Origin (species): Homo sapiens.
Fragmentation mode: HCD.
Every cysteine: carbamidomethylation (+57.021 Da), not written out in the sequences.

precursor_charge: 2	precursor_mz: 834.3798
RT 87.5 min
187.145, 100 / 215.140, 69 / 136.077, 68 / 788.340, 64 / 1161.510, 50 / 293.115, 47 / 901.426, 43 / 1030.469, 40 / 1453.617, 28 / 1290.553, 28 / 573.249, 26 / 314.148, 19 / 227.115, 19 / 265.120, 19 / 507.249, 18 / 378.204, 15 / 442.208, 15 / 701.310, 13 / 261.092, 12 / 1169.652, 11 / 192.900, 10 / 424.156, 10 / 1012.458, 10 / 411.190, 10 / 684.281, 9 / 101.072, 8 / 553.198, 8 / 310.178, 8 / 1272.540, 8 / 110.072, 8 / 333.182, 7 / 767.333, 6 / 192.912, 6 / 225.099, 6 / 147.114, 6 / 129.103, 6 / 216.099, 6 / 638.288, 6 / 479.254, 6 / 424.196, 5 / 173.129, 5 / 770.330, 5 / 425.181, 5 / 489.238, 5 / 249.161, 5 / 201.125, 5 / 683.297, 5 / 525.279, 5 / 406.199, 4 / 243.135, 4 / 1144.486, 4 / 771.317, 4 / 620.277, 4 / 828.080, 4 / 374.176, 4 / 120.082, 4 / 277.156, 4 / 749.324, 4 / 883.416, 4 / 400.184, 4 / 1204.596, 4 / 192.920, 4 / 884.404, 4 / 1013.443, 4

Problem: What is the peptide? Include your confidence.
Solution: {"TLYEMELSQMQSHA": "confident, 99%"}

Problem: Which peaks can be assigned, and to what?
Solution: 101.072 = Q immonium, 110.072 = H immonium, 136.077 = Y immonium, 173.129 = internal LS-CO, 187.145 = a2, 201.125 = internal LS, 215.140 = b2, 216.099 = internal SQ, 225.099 = internal SH, 227.115 = y2, 243.135 = internal EL, 249.161 = internal LY-CO, 261.092 = internal EM, 265.120 = internal YE-CO, 277.156 = internal LY, 293.115 = internal YE, 314.148 = y3, 374.176 = internal MEL, 378.204 = b3, 406.199 = internal LYE, 424.156 = internal YEM, 424.196 = y4-H2O, 425.181 = y4-NH3, 442.208 = y4, 479.254 = a4, 489.238 = b4-H2O, 507.249 = b4, 553.198 = internal YEME, 573.249 = y5, 620.277 = b5-H2O, 638.288 = b5, 683.297 = y6-H2O, 684.281 = y6-NH3, 701.310 = y6, 749.324 = b6-H2O, 767.333 = b6, 770.330 = y7-H2O, 771.317 = y7-NH3, 788.340 = y7, 883.416 = y8-H2O, 884.404 = y8-NH3, 901.426 = y8, 1012.458 = y9-H2O, 1013.443 = y9-NH3, 1030.469 = y9, 1144.486 = y10-NH3, 1161.510 = y10, 1272.540 = y11-H2O, 1290.553 = y11, 1453.617 = y12

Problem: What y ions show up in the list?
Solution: y2, y3, y4, y5, y6, y7, y8, y9, y10, y11 and y12.

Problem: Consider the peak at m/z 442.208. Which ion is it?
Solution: The peak at m/z 442.208 is y4: the last 4 residues (QSHA), charge 1+.

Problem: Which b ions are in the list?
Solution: b2, b3, b4, b5 and b6.

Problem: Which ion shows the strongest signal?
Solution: The ion a2 accounts for m/z 187.145: the first 2 residues (TL), charge 1+, minus CO.